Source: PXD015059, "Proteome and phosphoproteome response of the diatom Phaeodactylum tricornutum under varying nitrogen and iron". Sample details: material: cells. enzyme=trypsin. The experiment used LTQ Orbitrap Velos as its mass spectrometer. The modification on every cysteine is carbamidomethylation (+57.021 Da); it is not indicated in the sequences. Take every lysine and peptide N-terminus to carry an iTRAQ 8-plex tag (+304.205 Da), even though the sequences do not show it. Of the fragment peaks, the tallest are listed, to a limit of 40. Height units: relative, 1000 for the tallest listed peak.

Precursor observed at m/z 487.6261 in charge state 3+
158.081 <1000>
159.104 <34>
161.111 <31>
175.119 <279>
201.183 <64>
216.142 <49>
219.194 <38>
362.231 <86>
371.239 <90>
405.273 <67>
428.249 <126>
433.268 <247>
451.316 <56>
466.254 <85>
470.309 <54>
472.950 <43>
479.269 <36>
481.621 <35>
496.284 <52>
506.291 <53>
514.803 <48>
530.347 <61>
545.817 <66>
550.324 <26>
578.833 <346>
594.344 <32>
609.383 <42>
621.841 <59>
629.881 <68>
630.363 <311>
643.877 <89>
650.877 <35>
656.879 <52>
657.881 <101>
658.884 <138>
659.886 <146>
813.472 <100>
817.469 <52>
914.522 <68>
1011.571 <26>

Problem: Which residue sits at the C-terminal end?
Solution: Arginine (R)

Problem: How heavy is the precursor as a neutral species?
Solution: 1459.856 Da = 3 × (m/z − 1.00728).

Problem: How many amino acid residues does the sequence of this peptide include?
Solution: It contains 11 residues.

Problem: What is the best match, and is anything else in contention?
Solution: GAPTGFRVPVR (prob. 0.99)

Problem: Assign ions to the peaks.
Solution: y1 (175.119), b1 (362.231), y3 (371.239), a2 (405.273), b2 (433.268), y4 (470.309), precursor-H2O+++ (481.621), b7++ (496.284), y9-NH3++ (506.291), y9++ (514.803), b8++ (545.817), y10++ (550.324), b9++ (594.344), y5-NH3 (609.383), b10++ (643.877), y7-NH3 (813.472), y8-NH3 (914.522), y9-NH3 (1011.571)